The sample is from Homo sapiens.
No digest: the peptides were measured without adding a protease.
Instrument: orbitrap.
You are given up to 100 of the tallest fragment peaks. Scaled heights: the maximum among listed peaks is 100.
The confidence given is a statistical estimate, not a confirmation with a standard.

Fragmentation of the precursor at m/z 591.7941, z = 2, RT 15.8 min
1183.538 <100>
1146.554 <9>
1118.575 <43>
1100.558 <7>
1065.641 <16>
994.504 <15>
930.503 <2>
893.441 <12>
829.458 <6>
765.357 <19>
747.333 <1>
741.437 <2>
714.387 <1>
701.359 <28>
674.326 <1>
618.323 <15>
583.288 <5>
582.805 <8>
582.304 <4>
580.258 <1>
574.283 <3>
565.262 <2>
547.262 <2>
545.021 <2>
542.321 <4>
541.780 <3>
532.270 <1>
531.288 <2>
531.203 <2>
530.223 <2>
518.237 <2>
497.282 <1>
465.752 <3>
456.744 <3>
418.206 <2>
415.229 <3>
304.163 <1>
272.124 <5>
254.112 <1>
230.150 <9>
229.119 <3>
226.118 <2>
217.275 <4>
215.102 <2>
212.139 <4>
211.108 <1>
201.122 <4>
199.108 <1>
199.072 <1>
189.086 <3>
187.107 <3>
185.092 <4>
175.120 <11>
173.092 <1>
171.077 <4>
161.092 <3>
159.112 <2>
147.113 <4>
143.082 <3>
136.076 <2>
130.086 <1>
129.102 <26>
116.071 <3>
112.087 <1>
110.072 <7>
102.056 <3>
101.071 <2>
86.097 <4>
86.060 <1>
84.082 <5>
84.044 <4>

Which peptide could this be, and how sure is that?
STTKM[Oxidation]SLNER (0.99)

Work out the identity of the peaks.
84.044 = immonium E-H2O | 84.082 = immonium K-NH3 | 86.097 = immonium L/I | 102.056 = immonium E | 112.087 = immonium R-NH3 | 161.092 = a2 | 171.077 = b2-H2O | 175.120 = y1 | 189.086 = b2 | 272.124 = b3-H2O | 304.163 = y2 | 418.206 = y3 | 531.288 = y4 | 547.262 = b5-H2O | 565.262 = b5 | 583.288 = precursor-NH3(2+) | 618.323 = y5 | 701.359 = y6-CH4SO | 765.357 = y6 | 829.458 = y7-CH4SO | 930.503 = y8-CH4SO | 994.504 = y8